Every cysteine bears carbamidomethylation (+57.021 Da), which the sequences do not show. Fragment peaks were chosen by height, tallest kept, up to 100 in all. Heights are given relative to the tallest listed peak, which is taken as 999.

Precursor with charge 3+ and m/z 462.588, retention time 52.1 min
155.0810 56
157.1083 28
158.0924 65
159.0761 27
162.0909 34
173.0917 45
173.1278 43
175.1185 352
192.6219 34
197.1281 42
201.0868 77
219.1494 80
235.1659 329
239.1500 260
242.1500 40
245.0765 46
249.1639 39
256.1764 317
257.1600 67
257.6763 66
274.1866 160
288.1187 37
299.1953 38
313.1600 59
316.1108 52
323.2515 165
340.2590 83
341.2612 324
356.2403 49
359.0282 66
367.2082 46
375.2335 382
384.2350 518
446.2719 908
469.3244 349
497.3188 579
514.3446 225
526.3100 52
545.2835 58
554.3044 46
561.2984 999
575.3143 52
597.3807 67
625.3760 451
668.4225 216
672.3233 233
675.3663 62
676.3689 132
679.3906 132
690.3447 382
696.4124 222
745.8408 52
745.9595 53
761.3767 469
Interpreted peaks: 175.12 (y1+ +R) | 274.19 (y2+ +V) | 375.23 (y3+ +T) | 446.27 (y4+ +A) | 561.30 (y5+ +D) | 690.34 (y6+ +E) | 761.38 (y7+ +A) | 256.18 (b2+ +VR) | 384.24 (b3+ +Q) | 192.62 (b3++) | 497.32 (b4+ +L) | 249.16 (b4++) | 625.38 (b5+ +Q) | 696.41 (b6+ +A) | 157.11 (y1-H2O+) | 158.09 (y1-NH3+) | 257.16 (y2-NH3+) | 672.32 (y6-H2O+) | 239.15 (b2-NH3+) | 367.21 (b3-NH3+) | 679.39 (b6-NH3+) | 356.24 (a3+) | 469.32 (a4+) | 597.38 (a5+) | 668.42 (a6+) | 155.08 (int(AT-H2O)) | 173.09 (int(AT)) | 201.09 (int(AE)) | 242.15 (int(QL)) | 245.08 (int(ED)) | 288.12 (int(DAT)) | 316.11 (int(AED)) | 526.31 (int(RQLQ))
Candidate peptides:
* VRQLQAEDATVR (0.99)
Calculated monoisotopic mass: 1384.7423 Da | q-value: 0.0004 | Stretches of unproven order: V1-R2

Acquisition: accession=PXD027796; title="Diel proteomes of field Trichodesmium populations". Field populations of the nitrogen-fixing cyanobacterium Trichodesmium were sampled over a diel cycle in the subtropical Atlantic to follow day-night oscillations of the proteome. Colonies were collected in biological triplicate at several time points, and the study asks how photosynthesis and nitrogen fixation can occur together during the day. The sample: organism: Trichodesmium; material: colonies of mixed morphology; setting: open ocean surface, subtropical Atlantic; extract: SDS protein extract, tryptic digest. The proteins were cleaved with trypsin. Mass spectrometer used: Q Exactive HF.